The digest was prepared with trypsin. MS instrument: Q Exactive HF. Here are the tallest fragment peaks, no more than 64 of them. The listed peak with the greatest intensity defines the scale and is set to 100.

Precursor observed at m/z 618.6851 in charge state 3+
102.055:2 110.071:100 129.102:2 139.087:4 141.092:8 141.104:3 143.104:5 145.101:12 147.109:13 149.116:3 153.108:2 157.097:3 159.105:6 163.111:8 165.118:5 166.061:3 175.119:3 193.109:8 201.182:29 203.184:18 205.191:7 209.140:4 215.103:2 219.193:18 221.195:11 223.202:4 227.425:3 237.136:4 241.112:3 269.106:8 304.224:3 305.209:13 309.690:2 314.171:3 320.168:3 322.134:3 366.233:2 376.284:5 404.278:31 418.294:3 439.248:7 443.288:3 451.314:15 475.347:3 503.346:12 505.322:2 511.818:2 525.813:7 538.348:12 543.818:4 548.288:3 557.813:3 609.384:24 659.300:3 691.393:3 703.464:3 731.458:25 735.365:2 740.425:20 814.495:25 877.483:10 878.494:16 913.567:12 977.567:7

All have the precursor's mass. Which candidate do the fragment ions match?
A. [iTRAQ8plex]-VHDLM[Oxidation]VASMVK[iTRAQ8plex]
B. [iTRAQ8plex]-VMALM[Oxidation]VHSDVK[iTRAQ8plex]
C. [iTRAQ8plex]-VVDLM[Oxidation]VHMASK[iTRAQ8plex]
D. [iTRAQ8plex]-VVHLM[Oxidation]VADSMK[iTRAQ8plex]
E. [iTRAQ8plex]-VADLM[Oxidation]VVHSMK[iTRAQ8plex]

C ([iTRAQ8plex]-VVDLM[Oxidation]VHMASK[iTRAQ8plex]). Per candidate, the matched b and y ions number 2 for A, 2 for B, 12 for C, 3 for D and 2 for E.

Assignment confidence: 99%
Ion assignments: immonium H = 110.071; b1 = 404.278; b5-CH4SO = 814.495; b4 = 731.458; y3 = 609.384; y4 = 740.425; b5 = 878.494; y1 = 451.314; whole tag = 305.209; y2 = 538.348; b2 = 503.346; b6-CH4SO = 913.567; y5 = 877.483; internal-HM = 269.106; y5^2+ = 439.248; b6 = 977.567; a1 = 376.284; b7^2+ = 557.813; internal-HM-CO = 241.112; a4 = 703.464; internal-VD = 215.103